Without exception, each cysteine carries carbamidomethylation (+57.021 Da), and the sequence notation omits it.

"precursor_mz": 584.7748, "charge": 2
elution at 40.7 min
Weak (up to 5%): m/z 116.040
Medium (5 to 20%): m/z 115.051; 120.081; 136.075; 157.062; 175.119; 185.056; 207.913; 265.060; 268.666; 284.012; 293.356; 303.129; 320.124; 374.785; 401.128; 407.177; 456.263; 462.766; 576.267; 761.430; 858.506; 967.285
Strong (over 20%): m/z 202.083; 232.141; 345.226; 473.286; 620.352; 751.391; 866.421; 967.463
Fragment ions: 175.119: y1, 232.141: y2, 345.226: y3, 473.286: y4, 620.352: y5, 751.391: y6, 866.421: y7, 967.463: y8, 202.083: b2, 303.129: b3, 456.263: y4-NH3, 185.056: b2-NH3, 401.128: b4-NH3, 576.267: p-NH3(2+), 407.177: internal MFQ, 120.081: imm F
Proposed peptide: SNTDMFQIGR (0.99)
Formula: C48H77N15O17S
Precursor error: +0.7 ppm
Bond coverage: 8 of 9
Species: Homo sapiens
Neutral mass: 1167.535 Da
Order not fixed by the main ion series: S1-N2

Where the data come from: The sample originates from Homo sapiens. Peptide fragmentation: HCD.